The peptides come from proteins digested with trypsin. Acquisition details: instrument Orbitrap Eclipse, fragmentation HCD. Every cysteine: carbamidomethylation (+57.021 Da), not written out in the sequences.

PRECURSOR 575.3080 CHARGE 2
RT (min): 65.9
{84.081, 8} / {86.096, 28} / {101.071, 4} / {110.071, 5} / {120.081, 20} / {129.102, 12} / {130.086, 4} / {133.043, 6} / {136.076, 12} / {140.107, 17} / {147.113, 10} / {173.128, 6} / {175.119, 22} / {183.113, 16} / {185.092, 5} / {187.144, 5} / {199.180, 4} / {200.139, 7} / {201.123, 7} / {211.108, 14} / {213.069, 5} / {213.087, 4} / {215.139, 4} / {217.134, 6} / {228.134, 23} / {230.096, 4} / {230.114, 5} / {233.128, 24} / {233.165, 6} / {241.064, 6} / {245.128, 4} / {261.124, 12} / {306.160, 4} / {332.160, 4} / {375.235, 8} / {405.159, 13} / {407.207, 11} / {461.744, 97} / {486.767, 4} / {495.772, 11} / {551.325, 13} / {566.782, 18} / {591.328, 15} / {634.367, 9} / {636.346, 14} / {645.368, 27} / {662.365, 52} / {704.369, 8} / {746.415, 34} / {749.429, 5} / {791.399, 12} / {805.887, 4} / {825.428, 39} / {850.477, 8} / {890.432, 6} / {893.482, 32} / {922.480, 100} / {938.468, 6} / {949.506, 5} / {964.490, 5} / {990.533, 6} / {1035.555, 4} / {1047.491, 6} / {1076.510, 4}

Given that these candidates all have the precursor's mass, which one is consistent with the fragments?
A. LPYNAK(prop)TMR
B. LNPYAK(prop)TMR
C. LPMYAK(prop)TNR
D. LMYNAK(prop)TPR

It's B: LNPYAK(prop)TMR. In terms of matched b and y ions, the counts are 5 for A, 9 for B, 2 for C and 2 for D.

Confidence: 90%
Marked peaks:
- 922.48: y7
- 461.74: y7^2
- 662.37: y5
- 825.43: y6
- 86.10: immonium L/I
- 233.13: internal-PY-CO
- 228.13: b2
- 175.12: y1
- 591.33: y4
- 211.11: b2-NH3
- 136.08: immonium Y
- 261.12: internal-PY
- 407.21: y3
- 200.14: a2
- 332.16: internal-PYA
- 306.16: y2